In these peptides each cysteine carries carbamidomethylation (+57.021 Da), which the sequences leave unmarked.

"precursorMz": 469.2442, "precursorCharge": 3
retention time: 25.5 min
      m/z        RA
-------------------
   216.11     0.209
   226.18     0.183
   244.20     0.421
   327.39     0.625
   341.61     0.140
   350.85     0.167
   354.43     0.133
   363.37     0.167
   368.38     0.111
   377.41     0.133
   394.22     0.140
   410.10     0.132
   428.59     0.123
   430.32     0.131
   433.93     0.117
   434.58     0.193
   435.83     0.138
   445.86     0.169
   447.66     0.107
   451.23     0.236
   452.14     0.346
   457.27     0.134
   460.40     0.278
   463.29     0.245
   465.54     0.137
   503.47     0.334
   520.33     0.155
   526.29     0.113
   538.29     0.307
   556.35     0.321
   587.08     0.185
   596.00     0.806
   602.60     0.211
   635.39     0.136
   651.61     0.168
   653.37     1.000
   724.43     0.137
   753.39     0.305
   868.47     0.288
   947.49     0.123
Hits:
1) SQGKHGSAPSPQPK	high, 99%
PTMs: none
Elemental formula: C59H96N20O20
Monoisotopic mass: 1404.7110 Da
Precursor mass error: -0.1 ppm
Explained intensity: 67%
Cleavages seen: 7 of 13
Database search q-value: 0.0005
Protein: FYVE, RhoGEF and PH domain-containing protein 4 isoform X1 (FGD4, A0A6J0TNX6)
Protein positions: 191-204
Species: Pogona vitticeps
Order not fixed by the main ion series: S1-Q2, G3-K4, G6-S7, S10-Q12, P13-K14
Assigned peaks: 244.20 y2+ | 556.35 y5+ | 653.37 y6+ | 327.39 y6++ | 724.43 y7+ | 868.47 y9+ | 503.47 y10++ | 596.00 y12++ | 216.11 b2+ | 538.29 b5+ | 341.61 b7++ | 753.39 b8+ | 377.41 b8++ | 226.18 y2-H2O+ | 451.23 y4-H2O+ | 635.39 y6-H2O+ | 520.33 b5-H2O+ | 368.38 b8-H2O++ | 460.40 b10-H2O++ | 463.29 precursor-H2O+++

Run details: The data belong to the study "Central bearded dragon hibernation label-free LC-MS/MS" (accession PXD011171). Source organism: Pogona vitticeps. Tissue homogenized in RIPA buffer with protease inhibitors, trypsin digestion, nanoLC C18 60 min gradient, Orbitrap Fusion Lumos positive DDA, HCD with ion-trap MS2, label-free quantification, Mascot search. The proteins underwent trypsin digestion. The instrument was Orbitrap Fusion Lumos. The fragment scans are low resolution (about ±0.5 m/z).